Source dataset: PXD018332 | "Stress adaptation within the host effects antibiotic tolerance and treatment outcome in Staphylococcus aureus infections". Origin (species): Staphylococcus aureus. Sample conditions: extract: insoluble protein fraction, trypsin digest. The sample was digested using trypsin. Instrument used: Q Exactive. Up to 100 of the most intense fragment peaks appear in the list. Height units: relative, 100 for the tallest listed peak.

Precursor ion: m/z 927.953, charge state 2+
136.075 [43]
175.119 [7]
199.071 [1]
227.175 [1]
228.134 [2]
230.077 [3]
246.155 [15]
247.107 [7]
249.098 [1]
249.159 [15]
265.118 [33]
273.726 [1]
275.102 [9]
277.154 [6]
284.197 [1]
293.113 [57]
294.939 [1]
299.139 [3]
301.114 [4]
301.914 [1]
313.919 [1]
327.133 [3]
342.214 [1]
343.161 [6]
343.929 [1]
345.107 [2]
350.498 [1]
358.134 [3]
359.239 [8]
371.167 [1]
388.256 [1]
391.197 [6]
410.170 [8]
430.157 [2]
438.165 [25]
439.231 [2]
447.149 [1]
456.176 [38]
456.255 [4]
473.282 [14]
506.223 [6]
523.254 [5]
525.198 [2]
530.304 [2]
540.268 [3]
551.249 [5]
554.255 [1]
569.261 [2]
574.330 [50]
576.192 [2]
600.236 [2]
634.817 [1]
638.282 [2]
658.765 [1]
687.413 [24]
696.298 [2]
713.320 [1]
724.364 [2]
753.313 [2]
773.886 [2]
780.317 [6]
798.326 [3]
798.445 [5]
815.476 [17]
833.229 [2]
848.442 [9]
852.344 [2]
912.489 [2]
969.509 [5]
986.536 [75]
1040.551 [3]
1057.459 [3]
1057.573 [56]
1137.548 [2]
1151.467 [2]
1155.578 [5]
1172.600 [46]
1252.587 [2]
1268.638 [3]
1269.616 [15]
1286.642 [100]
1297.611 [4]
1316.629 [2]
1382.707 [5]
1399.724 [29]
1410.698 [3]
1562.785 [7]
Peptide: EYYINDAGNQITNLAR
How sure: 0.99
Formula: C80H123N23O28
Calculated monoisotopic mass: 1853.8908 Da
Matched intensity: 90%
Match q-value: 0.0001
Protein match: Arginine--tRNA ligase (argS, Q932F6)
Protein positions: 164-179
Residues the ladder does not order: E1-Y2, G8-N9
Marked peaks: 136.075 is Y immonium, 175.119 is y1, 228.134 is internal IN, 230.077 is internal ND, 246.155 is y2, 249.159 is internal YI-CO, 265.118 is a2, 275.102 is b2-H2O, 277.154 is internal YI, 293.113 is b2, 299.139 is internal YY-CO, 301.114 is internal NDA, 327.133 is internal YY, 342.214 is y3-NH3, 343.161 is internal IND, 358.134 is internal NDAG, 359.239 is y3, 371.167 is internal AGNQ, 391.197 is internal YIN, 438.165 is b3-H2O, 456.176 is b3, 456.255 is y4-NH3, 473.282 is y4, 506.223 is internal YIND, 551.249 is b4-H2O, 569.261 is b4, 574.330 is y5, 634.817 is y12-H2O++, 687.413 is y6, 780.317 is b6-H2O, 798.326 is b6, 798.445 is y7-NH3, 815.476 is y7, 852.344 is b7-NH3, 912.489 is y8-NH3, 969.509 is y9-NH3, 986.536 is y9, 1040.551 is y10-NH3, 1057.573 is y10, 1151.467 is b10-NH3, 1155.578 is y11-NH3, 1172.600 is y11, 1268.638 is y12-H2O, 1269.616 is y12-NH3, 1286.642 is y12, 1382.707 is y13-NH3, 1399.724 is y13, 1562.785 is y14